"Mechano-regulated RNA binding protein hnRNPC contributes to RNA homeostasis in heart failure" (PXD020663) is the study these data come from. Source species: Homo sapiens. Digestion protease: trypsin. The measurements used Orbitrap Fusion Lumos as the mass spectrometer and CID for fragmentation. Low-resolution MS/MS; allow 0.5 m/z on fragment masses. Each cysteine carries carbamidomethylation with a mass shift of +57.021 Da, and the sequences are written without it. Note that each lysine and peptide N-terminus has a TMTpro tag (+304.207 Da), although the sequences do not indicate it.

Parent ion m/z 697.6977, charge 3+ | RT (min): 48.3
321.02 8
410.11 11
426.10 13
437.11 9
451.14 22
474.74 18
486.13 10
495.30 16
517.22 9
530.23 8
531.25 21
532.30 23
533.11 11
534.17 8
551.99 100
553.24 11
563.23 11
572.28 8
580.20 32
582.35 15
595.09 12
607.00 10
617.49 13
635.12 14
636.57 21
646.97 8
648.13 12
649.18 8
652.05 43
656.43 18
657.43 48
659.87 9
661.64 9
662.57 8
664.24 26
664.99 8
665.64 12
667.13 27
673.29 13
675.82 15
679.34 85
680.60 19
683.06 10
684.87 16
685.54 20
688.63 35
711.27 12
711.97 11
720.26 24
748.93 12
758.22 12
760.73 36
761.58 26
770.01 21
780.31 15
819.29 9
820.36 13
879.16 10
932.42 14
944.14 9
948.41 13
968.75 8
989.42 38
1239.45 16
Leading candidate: AGQEELGPGPAGAPEPGPR
P(correct): 0.90
Runners-up: none found
Mods: only the fixed ones | Elemental formula: C84[13C]7H144N24[15N]2O30 | Taxon: Homo sapiens | Observed mass: 2090.071 Da
Interpreted peaks: 652.05 -> y6; 780.31 -> y8 +GA; 948.41 -> y10 +PA; 474.74 -> y10++; 551.99 -> y12++ +PG; 580.20 -> y13++ +G; 819.29 -> b5; 932.42 -> b6 +L; 989.42 -> b7 +G; 572.28 -> b9++ +PG; 656.43 -> b11++ +PA; 684.87 -> b12++ +G; 673.29 -> b4-NH3; 426.10 -> y4 or y9++